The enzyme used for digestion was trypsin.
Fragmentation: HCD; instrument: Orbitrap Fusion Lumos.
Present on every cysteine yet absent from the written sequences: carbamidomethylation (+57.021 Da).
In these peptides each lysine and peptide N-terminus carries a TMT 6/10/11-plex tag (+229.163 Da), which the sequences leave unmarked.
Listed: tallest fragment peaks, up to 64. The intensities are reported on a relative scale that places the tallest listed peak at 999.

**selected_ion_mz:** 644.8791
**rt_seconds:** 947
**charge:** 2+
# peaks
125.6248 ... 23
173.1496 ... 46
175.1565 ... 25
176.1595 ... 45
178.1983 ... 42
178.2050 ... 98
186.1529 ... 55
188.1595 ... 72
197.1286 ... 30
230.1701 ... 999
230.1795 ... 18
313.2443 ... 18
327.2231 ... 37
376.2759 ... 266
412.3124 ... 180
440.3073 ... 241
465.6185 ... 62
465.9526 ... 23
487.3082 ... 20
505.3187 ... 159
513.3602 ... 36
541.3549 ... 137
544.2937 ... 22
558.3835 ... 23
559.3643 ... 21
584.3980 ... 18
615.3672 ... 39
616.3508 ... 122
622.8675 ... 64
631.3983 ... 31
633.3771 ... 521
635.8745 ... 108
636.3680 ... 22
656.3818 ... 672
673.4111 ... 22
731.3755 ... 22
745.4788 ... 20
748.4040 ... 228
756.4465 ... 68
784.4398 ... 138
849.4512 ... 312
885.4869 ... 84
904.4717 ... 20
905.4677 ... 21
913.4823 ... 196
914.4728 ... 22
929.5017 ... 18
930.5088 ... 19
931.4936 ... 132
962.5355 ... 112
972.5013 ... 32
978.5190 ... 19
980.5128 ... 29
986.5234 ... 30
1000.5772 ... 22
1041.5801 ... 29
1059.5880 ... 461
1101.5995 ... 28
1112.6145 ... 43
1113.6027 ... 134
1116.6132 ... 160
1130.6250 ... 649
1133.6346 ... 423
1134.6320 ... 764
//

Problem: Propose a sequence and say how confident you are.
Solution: PLTDQEK, near certain

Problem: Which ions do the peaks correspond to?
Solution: 376.2759 (y(1)); 505.3187 (y(2)); 633.3771 (y(3)); 748.4040 (y(4)); 849.4512 (y(5)); 962.5355 (y(6)); 327.2231 (b(1)); 440.3073 (b(2)); 541.3549 (b(3)); 656.3818 (b(4)); 784.4398 (b(5)); 913.4823 (b(6)); 487.3082 (y(2)-H2O); 615.3672 (y(3)-H2O); 616.3508 (y(3)-NH3); 731.3755 (y(4)-NH3); 412.3124 (a(2)); 513.3602 (a(3)); 756.4465 (a(5)); 885.4869 (a(6)); 635.8745 (prec-H2O++); 636.3680 (prec-NH3++); 230.1701 (tag ion)